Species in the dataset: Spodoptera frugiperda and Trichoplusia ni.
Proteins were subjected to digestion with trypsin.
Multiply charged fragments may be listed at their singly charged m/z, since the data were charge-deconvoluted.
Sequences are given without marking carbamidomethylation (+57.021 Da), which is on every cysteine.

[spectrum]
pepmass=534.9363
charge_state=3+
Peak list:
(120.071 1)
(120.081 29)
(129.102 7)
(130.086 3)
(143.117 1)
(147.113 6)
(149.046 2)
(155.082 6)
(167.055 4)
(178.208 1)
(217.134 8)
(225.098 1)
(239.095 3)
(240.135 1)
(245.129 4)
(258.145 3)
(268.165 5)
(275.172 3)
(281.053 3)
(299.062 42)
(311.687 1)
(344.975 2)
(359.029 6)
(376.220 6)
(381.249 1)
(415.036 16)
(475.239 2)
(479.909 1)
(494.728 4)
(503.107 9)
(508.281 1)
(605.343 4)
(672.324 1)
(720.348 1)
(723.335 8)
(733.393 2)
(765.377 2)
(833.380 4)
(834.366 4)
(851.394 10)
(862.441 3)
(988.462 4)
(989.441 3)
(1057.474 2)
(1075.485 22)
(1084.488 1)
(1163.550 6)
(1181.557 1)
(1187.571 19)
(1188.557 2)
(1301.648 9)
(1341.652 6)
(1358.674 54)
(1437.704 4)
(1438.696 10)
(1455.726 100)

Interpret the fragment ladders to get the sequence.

The neutral mass of the precursor (m/z 534.9363, 3+) is 1601.787 Da.

y series, read from the C-terminus, starting from water plus a proton (19.018):
y1 147.113: +128.095 = K
y2 275.172: +128.059 = Q
y3 376.220: +101.048 = T
y? 723.335: +347.115 = an unassigned stretch
y? 851.394: +128.059 = Q
y? 988.462: +137.068 = H
y? 1075.485: +87.023 = S
y? 1301.648: +226.163 = a gap consistent with L/I + L/I
y? 1358.674: +57.026 = G
y? 1455.726: +97.052 = P
Gap between the last y ion and the whole peptide (MH+): 147.07 = F

From these steps alone: FPG<gap 226.163>SHQ<gap 347.115>TQK.

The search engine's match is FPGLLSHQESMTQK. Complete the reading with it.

The gap of 226.163 is LL, calculated 226.168.
The gap of 347.115 is ESM, calculated 347.115.
Total: 1601.787 Da calculated, 1601.787 Da from the precursor.

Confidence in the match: confident
Annotated peaks:
120.081 → F immonium
129.102 → y1-H2O
130.086 → y1-NH3
147.113 → y1
155.082 → PG internal
217.134 → a2
225.098 → SH internal
245.129 → b2
258.145 → y2-NH3
268.165 → PGL internal
275.172 → y2
376.220 → y3
381.249 → PGLL internal
494.728 → y8²⁺
605.343 → PGLLSH internal
723.335 → y6
833.380 → y7-H2O
834.366 → y7-NH3
851.394 → y7
988.462 → y8
1057.474 → y9-H2O
1075.485 → y9
1301.648 → y11
1341.652 → y12-NH3
1358.674 → y12
1437.704 → y13-H2O
1455.726 → y13